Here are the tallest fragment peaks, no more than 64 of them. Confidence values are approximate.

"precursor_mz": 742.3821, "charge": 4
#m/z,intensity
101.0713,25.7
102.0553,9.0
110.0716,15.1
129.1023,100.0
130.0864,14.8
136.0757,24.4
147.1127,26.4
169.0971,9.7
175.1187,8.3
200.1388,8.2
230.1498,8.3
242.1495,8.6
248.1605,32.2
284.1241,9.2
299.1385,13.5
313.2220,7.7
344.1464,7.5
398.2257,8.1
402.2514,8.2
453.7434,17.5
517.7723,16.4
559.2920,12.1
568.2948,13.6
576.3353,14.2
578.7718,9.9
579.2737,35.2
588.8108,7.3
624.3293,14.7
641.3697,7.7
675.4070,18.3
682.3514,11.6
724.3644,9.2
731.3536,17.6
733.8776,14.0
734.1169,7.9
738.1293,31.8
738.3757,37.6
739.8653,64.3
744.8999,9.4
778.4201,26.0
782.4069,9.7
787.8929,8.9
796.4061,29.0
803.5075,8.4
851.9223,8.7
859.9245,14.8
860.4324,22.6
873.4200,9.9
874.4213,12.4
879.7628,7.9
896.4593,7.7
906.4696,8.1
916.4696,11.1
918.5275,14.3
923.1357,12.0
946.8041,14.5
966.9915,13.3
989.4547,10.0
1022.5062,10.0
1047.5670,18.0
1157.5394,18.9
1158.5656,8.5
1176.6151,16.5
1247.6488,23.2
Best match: KALQEAHQQTLDDLQAEEDKVNTLTK
Certainty: 99%
Could also be: none
Modifications: none
Chemical formula: C125H208N36O47
Theoretical neutral mass: 2965.4993 Da
Share of listed intensity explained: 78%
Backbone bonds with an ion: 21 of 25
Residues the ladder does not order: Q4-A6, N22-L24
Marked peaks: 147.1127: y1, 248.1605: y2, 576.3353: y5, 675.4070: y6, 803.5075: y7, 402.2514: y7^2, 918.5275: y8, 1047.5670: y9, 1176.6151: y10, 588.8108: y10^2, 1247.6488: y11, 624.3293: y11^2, 744.8999: y13^2, 859.9245: y15^2, 916.4696: y16^2, 966.9915: y17^2, 923.1357: y24^3, 946.8041: y25^3, 200.1388: b2, 313.2220: b3, 641.3697: b6, 778.4201: b7, 906.4696: b8, 453.7434: b8^2, 517.7723: b9^2, 568.2948: b10^2, 682.3514: b12^2, 739.8653: b13^2, 796.4061: b14^2, 860.4324: b15^2, 129.1023: y1-H2O, 130.0864: y1-NH3, 230.1498: y2-H2O, 1022.5062: y18-NH3^2, 559.2920: b10-H2O^2, 731.3536: b13-NH3^2, 787.8929: b14-NH3^2, 851.9223: b15-NH3^2, 738.1293: prec-NH3^4, 242.1495: int(LQ), 344.1464: int(LDD), 101.0713: Imm-Q, 102.0553: Imm-E, 110.0716: Imm-H, 738.3757: prec-NH3^4+i

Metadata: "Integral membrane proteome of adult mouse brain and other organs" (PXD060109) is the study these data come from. Sample species: Mus musculus. Sample conditions: genotype: wild type; material: skeletal muscle; extract: integral membrane fraction (carbonate-extracted); time: adult. The proteins had been digested by trypsin.